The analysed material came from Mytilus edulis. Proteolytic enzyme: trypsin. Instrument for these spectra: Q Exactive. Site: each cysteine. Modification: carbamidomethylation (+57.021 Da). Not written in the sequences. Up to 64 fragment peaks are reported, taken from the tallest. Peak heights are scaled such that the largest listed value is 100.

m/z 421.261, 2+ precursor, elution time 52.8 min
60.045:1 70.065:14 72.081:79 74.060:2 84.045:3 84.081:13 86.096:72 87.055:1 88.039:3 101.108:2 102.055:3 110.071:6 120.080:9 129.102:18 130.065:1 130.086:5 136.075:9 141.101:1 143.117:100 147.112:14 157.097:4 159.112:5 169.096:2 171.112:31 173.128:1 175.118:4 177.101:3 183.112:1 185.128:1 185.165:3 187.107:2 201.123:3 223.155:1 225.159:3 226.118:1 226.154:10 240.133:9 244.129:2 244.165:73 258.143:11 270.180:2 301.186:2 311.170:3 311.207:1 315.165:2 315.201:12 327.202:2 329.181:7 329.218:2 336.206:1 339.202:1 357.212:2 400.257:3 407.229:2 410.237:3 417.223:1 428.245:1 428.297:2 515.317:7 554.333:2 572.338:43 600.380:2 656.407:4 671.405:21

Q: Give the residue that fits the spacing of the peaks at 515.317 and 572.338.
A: With a residue mass of 57.021, glycine (G) matches the gap of 57.021.

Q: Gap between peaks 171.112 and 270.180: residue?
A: Delta = 99.068; match: valine (V) (residue mass 99.068).

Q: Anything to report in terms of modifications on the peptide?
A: No modifications to list.

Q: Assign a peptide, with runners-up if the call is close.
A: GLVGSLAPK, 0.99

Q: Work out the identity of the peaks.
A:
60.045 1 Imm-S
70.065 14 Imm-P
72.081 79 Imm-V
74.060 2 n/a
84.045 3 n/a
84.081 13 Imm-K-NH3
86.096 72 Imm-L/I
87.055 1 n/a
88.039 3 n/a
101.108 2 Imm-K
102.055 3 n/a
110.071 6 n/a
120.080 9 n/a
129.102 18 y1-H2O
130.065 1 n/a
130.086 5 y1-NH3
136.075 9 n/a
141.101 1 int. AP-CO
143.117 100 a2
147.112 14 y1
157.097 4 int. VG
159.112 5 n/a
169.096 2 int. AP
171.112 31 b2
173.128 1 int. SL-CO
175.118 4 n/a
177.101 3 n/a
183.112 1 int. SL-H2O
185.128 1 int. LA
185.165 3 n/a
187.107 2 n/a
201.123 3 int. SL
223.155 1 n/a
225.159 3 n/a
226.118 1 int. VGS-H2O
226.154 10 y2-H2O
240.133 9 int. GSL-H2O
244.129 2 int. VGS
244.165 73 y2
258.143 11 int. GSL
270.180 2 b3
301.186 2 n/a
311.170 3 n/a
311.207 1 n/a
315.165 2 n/a
315.201 12 y3
327.202 2 b4
329.181 7 int. GSLA
329.218 2 n/a
336.206 1 y7^2
339.202 1 n/a
357.212 2 int. LVGS
400.257 3 n/a
407.229 2 n/a
410.237 3 n/a
417.223 1 n/a
428.245 1 n/a
428.297 2 n/a
515.317 7 y5
554.333 2 y6-H2O
572.338 43 y6
600.380 2 n/a
656.407 4 n/a
671.405 21 y7

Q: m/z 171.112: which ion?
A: mz=171.112; ion=b2; description=the first 2 residues (GL), charge 1+

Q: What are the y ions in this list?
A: y1, y2, y3, y5, y6 and y7.

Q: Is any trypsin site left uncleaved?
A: Zero missed sites.